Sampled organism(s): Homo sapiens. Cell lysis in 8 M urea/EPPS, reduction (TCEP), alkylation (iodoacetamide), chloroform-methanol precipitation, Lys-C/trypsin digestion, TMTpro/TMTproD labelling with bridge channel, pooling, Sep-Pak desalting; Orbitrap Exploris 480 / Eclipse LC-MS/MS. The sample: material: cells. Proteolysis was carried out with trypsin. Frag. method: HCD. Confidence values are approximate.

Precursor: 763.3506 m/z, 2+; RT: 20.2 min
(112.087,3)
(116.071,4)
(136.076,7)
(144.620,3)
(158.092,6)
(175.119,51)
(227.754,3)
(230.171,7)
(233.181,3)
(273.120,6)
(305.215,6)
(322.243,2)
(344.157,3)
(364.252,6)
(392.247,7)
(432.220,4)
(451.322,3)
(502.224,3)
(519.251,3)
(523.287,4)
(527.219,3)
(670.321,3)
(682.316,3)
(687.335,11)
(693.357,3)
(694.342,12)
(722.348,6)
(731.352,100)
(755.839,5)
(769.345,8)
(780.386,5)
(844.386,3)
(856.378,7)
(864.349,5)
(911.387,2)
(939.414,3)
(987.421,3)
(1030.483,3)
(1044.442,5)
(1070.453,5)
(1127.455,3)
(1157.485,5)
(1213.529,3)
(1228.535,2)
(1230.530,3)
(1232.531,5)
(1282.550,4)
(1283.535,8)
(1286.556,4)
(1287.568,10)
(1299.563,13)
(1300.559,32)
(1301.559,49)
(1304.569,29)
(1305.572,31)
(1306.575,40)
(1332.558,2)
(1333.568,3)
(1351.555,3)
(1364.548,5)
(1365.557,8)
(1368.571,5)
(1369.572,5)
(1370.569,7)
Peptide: (tmtpro)-SMM(ox)SSYSAADR
Confidence: 0.70
Alternative assignments: (tmtpro)-SM(ox)MSSYSAADR, probability 0.30
The site of the modification is ambiguous.
Neutral mass: 1524.687 Da
Annotation for the leading candidate: 175.119 (y1) | 432.220 (y4) | 519.251 (y5) | 682.316 (y6) | 769.345 (y7) | 856.378 (y8) | 392.247 (b1) | 523.287 (b2) | 670.321 (b3) | 844.386 (b5) | 158.092 (y1-NH3) | 273.120 (y2-NH3) | 344.157 (y3-NH3) | 502.224 (y5-NH3) | 939.414 (y9-CH4SO) | 1070.453 (y10-CH4SO) | 693.357 (b4-CH4SO) | 780.386 (b5-CH4SO) | 1030.483 (b7-CH4SO) | 1333.568 (b10-H2O) | 364.252 (a1) | 731.352 (parent-CH4SO(2+)) | 112.087 (R-NH3 immonium) | 136.076 (Y immonium) | 305.215 (whole tag)